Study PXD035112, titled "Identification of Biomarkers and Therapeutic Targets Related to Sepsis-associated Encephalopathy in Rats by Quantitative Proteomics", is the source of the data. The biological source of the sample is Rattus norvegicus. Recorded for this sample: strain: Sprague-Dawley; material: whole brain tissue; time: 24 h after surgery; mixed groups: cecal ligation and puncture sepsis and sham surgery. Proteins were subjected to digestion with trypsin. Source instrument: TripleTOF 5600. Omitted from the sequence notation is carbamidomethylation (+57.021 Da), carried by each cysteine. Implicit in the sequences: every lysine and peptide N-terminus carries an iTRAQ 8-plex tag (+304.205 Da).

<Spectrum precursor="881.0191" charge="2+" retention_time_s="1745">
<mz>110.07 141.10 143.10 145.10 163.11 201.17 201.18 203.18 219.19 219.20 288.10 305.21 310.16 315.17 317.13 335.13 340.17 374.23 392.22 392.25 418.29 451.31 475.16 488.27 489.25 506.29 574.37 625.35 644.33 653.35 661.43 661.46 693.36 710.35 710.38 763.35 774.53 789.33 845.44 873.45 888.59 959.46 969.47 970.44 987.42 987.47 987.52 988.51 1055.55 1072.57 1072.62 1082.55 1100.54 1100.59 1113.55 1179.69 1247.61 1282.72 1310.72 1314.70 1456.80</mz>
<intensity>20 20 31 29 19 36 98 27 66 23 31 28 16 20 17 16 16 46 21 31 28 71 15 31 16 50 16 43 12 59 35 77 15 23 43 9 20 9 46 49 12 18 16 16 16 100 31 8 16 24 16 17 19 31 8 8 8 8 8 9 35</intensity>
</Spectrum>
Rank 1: SNFGYNIPLK, almost certain
Molecular formula: C68[13C]14H129N19[15N]2O21 | Calculated mass: 1760.0082 Da | Precursor mass error: +8.8 ppm | Matched intensity: 43% | Backbone bonds with an ion: 8 of 9 | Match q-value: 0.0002 | Residues the ladder does not order: P8-L9
Ion assignments: 451.31 y1, 661.46 y3, 774.53 y4, 888.59 y5, 392.25 b1, 506.29 b2, 653.35 b3, 710.38 b4, 873.45 b5, 987.47 b6, 1100.59 b7, 1310.72 b9, 488.27 b2-H2O, 693.36 b4-NH3, 969.47 b6-H2O, 970.44 b6-NH3, 1082.55 b7-H2O, 625.35 a3, 1282.72 a9, 305.21 whole tag